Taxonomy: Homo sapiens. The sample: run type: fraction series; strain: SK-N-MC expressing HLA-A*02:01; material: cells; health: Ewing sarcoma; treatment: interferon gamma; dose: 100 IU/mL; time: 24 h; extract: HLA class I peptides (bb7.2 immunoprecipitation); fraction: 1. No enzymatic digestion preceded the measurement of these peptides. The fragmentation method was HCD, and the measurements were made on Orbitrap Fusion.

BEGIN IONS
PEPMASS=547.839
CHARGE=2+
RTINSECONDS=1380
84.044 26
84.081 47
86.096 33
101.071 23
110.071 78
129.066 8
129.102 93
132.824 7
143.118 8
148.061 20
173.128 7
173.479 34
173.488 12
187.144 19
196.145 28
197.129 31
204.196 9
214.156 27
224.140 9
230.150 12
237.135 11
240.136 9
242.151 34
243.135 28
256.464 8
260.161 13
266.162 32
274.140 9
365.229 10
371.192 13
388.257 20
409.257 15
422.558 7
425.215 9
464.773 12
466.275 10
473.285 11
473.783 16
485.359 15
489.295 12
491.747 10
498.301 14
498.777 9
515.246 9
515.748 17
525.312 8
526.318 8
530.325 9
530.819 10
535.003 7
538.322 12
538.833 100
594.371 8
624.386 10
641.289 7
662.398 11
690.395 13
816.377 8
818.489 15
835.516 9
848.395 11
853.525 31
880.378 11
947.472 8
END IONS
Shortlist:
#1 QLTKVHKQL, probability 99%
PTMs: none; Intensity explained: 54%; Cleavages seen: 5 of 8; Residues whose order the peaks leave open: Q1-L2, T3-K4, Q8-L9
Matched peaks:
* 538.833 = precursor-H2O++
* 110.071 = immonium H
* 84.081 = immonium K-NH3
* 242.151 = b2+
* 86.096 = immonium L/I
* 266.162 = HK internal
* 853.525 = y7+
* 243.135 = y2-NH3+
* 214.156 = a2+
* 84.044 = immonium Q-NH3
* 101.071 = a1+
* 388.257 = y3+
* 473.783 = b8-NH3++
* 818.489 = b7-NH3+
* 409.257 = b7-H2O++
* 690.395 = b6-NH3+
* 260.161 = y2+
* 230.150 = TK internal
* 473.285 = b8-H2O++
* 237.135 = VH internal
* 624.386 = y5+
* 466.275 = TKVH internal
* 365.229 = KVH internal
* 224.140 = b2-H2O+
* 835.516 = b7+
* 525.312 = y4+